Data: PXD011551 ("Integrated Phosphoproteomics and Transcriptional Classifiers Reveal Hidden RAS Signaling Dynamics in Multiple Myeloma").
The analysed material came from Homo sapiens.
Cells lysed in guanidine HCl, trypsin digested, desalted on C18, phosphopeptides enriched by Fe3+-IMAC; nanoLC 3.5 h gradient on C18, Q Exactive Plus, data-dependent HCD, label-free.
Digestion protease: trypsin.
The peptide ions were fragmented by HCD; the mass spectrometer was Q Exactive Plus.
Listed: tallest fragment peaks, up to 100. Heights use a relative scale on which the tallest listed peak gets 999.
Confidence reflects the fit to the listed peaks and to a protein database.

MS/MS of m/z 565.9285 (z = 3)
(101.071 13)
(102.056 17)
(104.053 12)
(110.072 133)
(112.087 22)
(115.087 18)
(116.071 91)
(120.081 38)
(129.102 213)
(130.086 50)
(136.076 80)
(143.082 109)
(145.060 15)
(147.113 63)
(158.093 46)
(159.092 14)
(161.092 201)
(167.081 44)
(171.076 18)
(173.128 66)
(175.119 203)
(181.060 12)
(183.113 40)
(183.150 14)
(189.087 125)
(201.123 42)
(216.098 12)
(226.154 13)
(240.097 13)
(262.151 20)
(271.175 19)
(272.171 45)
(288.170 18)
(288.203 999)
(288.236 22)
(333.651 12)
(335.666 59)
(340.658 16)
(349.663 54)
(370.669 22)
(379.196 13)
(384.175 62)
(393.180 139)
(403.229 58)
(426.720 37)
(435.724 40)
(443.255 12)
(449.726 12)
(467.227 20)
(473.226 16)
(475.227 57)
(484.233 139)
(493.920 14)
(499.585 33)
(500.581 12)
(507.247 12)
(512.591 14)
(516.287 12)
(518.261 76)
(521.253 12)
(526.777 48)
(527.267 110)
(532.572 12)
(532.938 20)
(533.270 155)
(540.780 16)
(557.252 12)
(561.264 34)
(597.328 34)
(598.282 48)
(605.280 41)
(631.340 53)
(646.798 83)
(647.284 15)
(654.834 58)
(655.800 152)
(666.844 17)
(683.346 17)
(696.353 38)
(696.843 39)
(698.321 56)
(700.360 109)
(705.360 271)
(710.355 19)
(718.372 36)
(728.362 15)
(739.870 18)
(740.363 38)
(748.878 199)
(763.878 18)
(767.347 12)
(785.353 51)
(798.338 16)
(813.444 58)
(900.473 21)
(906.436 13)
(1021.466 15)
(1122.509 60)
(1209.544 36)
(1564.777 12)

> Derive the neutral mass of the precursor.
1694.764 Da = 3 × (m/z − 1.00728).

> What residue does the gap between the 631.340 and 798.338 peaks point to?
gap=166.998; residue=serine (S) with phosphorylation; residue mass=166.998

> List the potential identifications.
TSTDRHSLS(+79.97)LDDIR
Probability correct: 99%
Other contenders: none

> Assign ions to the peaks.
110.072: imm. H
112.087: imm. R-NH3
158.093: y1-NH3
161.092: a2
171.076: b2-H2O
173.128: internal-SL-CO
175.119: y1
183.113: internal-SL-H2O
189.087: b2
201.123: internal-SL
271.175: y2-NH3
288.203: y2
340.658: b6-H2O^2
349.663: b6^2
384.175: b7-H2O^2
393.180: b7^2
403.229: y3
449.726: b8^2
484.233: b9-H3PO4^2
518.261: y4
533.270: prec-H3PO4^3
540.780: b10-H3PO4^2
561.264: b5
597.328: y10-H3PO4^2
631.340: y5
654.834: y11-H3PO4^2
655.800: b12-H3PO4^2
698.321: b6
700.360: y6-H3PO4
705.360: y12-H3PO4^2
748.878: y13-H3PO4^2
767.347: b7-H2O
785.353: b7
798.338: y6
813.444: y7-H3PO4
900.473: y8-H3PO4

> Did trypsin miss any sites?
1 in total, after R5.